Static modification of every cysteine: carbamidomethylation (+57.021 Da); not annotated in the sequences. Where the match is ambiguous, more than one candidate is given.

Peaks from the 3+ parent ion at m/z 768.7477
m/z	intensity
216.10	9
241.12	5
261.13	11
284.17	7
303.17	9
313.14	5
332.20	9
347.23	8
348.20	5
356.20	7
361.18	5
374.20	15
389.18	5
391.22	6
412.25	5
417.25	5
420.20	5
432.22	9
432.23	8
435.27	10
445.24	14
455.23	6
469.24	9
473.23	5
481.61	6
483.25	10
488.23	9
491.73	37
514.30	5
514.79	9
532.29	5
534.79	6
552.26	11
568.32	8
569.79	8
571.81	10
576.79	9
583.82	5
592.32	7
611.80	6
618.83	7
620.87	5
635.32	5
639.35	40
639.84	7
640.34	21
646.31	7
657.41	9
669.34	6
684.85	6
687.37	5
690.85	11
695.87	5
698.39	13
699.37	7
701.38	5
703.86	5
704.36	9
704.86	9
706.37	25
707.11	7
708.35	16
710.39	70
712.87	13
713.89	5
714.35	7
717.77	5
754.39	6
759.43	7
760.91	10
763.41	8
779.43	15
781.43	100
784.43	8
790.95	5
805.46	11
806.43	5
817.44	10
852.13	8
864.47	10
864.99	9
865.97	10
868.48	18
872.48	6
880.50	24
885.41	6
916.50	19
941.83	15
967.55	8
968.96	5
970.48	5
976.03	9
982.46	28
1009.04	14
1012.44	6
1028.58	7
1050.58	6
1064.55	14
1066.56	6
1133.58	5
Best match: STVANPHPIFVNFVAAAVNAHK
Confidence: high
Not ruled out: none
Mods: none; Calculated mass: 2303.2175 Da; Precursor mass error: +1.6 ppm; Share of listed intensity explained: 36%; From protein: CTP synthase (pyrG, A0A444VUG9); Residues: 515-536; Measured neutral mass: 2303.221 Da; Residues whose order the peaks leave open: S1-V3, A4-N5, P6-F10, V11-N12, N19-A20, H21-K22
What each peak is: y2 = 284.17, internal-HPI = 348.20, y8²⁺ = 391.22, internal-ANPH = 420.20, internal-NFVA = 432.22, a5 = 445.24, b5-H2O = 455.23, y4 = 469.24, b5 = 473.23, y10²⁺ = 514.30, y5 = 568.32, internal-PHPIF = 592.32, y6 = 639.35, b13-H2O²⁺ = 703.86, b13-NH3²⁺ = 704.36, y7 = 710.39, b13²⁺ = 712.87, y8 = 781.43, y9 = 880.50, y17²⁺ = 916.50, y19²⁺ = 1009.04, b10 = 1064.55

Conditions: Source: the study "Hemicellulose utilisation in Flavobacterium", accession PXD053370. Origin (species): Flavobacterium sp. F52. Recorded for this sample: strain: DSM2064 (UW101); material: whole cells; medium: minimal A medium with xyloglucan. Peptides were produced with trypsin as the protease. Spectra from Orbitrap Fusion.